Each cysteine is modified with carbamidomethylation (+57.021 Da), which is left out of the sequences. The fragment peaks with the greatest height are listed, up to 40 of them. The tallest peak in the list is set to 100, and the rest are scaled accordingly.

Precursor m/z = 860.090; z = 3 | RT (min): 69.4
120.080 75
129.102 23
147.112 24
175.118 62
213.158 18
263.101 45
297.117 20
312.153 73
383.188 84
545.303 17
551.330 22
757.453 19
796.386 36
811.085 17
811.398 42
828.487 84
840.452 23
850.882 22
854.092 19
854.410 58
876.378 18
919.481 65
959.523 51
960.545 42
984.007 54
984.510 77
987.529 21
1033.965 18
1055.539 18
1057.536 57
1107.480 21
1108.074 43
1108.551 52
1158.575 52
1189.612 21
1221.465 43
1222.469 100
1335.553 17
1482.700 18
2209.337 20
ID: FDTTFESARPTQTHMALVQLER (prob. 99%)
Mods: none; Molecular formula: C112H176N32O36S; Calculated mass: 2577.2646 Da; Backbone bonds with an ion: 12 of 21; Protein: NAD-dependent protein deacylase sirtuin-6 (SIRT6, Q8N6T7); Location: 82-103; Taxon: Homo sapiens; Order not fixed by the main ion series: F1-D2, S7-A8, R9-T13, L17-V18, Q19-E21
Peak assignments: 120.080 imm. F; 175.118 y1; 213.158 internal LV; 263.101 b2; 545.303 y4; 757.453 y6; 828.487 y7; 840.452 y14++; 854.092 prec-H2O+++; 854.410 prec-NH3+++; 919.481 y16++; 959.523 y8; 984.007 y17++; 984.510 y17++ 13C; 1057.536 y18++; 1108.074 y19++; 1158.575 y20++; 1482.700 b13

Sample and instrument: Sample source (organism): Homo sapiens. The sample: run type: fraction series; strain: HEK293; material: cells; dose: 1 mg peptide; fraction: 03. The proteins were cleaved with trypsin. The data were collected using HCD fragmentation.